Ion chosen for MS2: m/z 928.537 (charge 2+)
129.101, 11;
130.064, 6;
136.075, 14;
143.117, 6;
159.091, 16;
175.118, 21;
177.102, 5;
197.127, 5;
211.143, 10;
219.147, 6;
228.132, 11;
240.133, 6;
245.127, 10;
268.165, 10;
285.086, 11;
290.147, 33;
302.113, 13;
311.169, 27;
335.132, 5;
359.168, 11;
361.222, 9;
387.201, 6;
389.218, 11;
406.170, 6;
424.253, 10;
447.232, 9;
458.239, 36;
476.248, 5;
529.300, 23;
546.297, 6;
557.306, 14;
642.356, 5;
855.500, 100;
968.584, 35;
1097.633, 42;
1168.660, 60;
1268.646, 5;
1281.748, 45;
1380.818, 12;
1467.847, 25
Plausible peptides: {"AAFVSVLAEIPLVVTGNR": "high, 99%"}
Molecular formula: C85H142N22O24
Theoretical neutral mass: 1855.0567 Da
Bond coverage: 11 of 17
Protein: Coatomer subunit alpha (PHATRDRAFT_21929, B7G4Z7)
Location: 1076-1093
Taxon: Phaeodactylum tricornutum
Peak assignments: {"175.118": "y1", "447.232": "y4", "546.297": "y5", "855.500": "y8", "968.584": "y9", "1097.633": "y10", "1168.660": "y11", "1281.748": "y12", "1380.818": "y13", "1467.847": "y14", "290.147": "b3", "389.218": "b4", "476.248": "b5", "458.239": "b5-H2O", "557.306": "b6-H2O", "361.222": "a4", "211.143": "internal IP"}

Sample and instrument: The sample comes from Phaeodactylum tricornutum. Conditions of this sample: material: cells. Proteins were cut into peptides with trypsin. The instrument was Q Exactive Plus.